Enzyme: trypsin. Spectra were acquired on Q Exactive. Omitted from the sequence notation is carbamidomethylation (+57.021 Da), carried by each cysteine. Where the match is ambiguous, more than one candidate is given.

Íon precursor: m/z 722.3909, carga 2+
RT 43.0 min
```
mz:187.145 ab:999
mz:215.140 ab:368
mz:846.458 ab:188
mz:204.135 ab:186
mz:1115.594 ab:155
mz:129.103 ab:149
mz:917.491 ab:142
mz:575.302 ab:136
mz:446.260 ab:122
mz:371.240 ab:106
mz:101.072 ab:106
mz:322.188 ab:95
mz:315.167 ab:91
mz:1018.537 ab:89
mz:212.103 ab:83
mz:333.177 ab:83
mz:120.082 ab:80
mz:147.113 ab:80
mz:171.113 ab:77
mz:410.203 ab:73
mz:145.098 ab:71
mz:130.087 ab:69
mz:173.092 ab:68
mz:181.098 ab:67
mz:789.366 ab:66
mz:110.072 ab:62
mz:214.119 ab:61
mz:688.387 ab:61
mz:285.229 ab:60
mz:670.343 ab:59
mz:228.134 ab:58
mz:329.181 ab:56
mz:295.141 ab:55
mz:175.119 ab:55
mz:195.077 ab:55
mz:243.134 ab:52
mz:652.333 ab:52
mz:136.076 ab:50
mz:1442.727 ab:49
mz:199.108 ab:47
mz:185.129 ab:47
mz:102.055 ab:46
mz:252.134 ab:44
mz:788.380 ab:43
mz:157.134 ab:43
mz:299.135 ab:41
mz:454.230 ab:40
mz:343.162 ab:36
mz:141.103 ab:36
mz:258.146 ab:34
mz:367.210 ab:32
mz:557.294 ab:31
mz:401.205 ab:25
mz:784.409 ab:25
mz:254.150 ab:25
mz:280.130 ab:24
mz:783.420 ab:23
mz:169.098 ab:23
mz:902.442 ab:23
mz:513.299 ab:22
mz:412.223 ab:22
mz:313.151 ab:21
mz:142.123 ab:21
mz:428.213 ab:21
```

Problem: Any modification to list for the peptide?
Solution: Nope.

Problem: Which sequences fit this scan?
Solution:
#1 TLNPTAGTIEIEGK 99%

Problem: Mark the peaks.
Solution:
ion	m/z
y1	147.11
y2	204.14
y3	333.18
y4	446.26
y5	575.30
y6	688.39
y8	846.46
y9	917.49
y10	1018.54
y11	1115.59
b2	215.14
b3	329.18
y1-H2O	129.10
y1-NH3	130.09
y3-H2O	315.17
y5-H2O	557.29
a2	187.15
TA-CO internal	145.10
PT-CO internal	171.11
TA internal	173.09
PT-H2O internal	181.10
PT internal	199.11
NP internal	212.10
LN internal	228.13
IE internal	243.13
NPT-H2O internal	295.14
NPT internal	313.15
GTIE internal	401.21
PTAGT internal	428.21
imm(E)	102.06

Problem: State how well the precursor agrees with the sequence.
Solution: Referenced to the computed m/z of 722.3881, the error is +3.9 ppm.